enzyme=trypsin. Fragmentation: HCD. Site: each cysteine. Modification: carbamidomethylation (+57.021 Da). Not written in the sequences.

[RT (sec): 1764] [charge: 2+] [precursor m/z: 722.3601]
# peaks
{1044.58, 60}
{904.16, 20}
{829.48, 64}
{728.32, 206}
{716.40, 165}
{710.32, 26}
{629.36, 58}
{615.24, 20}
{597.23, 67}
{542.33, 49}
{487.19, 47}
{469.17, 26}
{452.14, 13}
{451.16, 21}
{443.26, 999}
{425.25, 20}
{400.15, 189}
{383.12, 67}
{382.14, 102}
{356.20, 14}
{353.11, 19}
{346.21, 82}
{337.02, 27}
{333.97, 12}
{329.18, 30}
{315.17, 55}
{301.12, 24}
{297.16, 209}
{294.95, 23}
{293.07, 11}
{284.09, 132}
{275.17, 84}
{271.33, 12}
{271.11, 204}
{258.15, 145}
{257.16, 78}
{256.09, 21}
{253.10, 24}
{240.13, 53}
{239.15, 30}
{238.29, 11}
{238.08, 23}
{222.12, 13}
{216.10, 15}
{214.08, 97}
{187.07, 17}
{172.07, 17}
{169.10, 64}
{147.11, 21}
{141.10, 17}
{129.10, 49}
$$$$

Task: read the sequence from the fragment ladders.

Converting the precursor at m/z 722.3601 (2+) to neutral mass gives 1442.706 Da.

y fragments, read from the C-terminus, starting with one water and one proton (19.018):
y1 147.11: +128.09 = K
y2 275.17: +128.06 = Q
y3 346.21: +71.04 = A
y4 443.26: +97.05 = P
y5 542.33: +99.07 = V
y6 629.36: +87.03 = S
y7 716.40: +87.04 = S
y8 829.48: +113.08 = L/I
y10 1044.58: +215.10 = tentatively N + T, or Q + S, order unknown
How far from the last y ion to MH+? 399.13 = a gap, not read here

Take a proton (1.007) as the start and read the b series from the N-terminus:
b? 214.08: +213.07 = a gap, not read here
b? 271.11: +57.03 = G
b? 400.15: +129.04 = E
b? 487.19: +87.04 = S
b? 615.24: +128.05 = Q
b? 728.32: +113.08 = L/I

So far the sequence reads <gap 213.07>GESQLSSVPAQK, with masses in place of the unread parts. L = Leu or Ile.

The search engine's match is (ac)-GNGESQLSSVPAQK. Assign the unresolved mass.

(ac)-GN accounts for the 213.07 gap (calc. 213.075).
Calculated mass 1442.700 Da; observed 1442.706 Da.

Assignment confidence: very strong
Matched peaks: 129.10 [y1-H2O], 141.10 [internal PA-CO], 147.11 [y1], 169.10 [internal PA], 172.07 [internal NG], 187.07 [internal GE], 214.08 [b2], 216.10 [internal SQ], 253.10 [b3-H2O], 257.16 [y2-H2O], 258.15 [y2-NH3], 271.11 [b3], 275.17 [y2], 297.16 [internal PAQ], 301.12 [internal NGE], 329.18 [y3-NH3], 346.21 [y3], 382.14 [b4-H2O], 383.12 [b4-NH3], 400.15 [b4], 425.25 [y4-H2O], 443.26 [y4], 469.17 [b5-H2O], 487.19 [b5], 542.33 [y5], 597.23 [b6-H2O], 615.24 [b6], 629.36 [y6], 710.32 [b7-H2O], 716.40 [y7], 728.32 [b7], 829.48 [y8], 1044.58 [y10]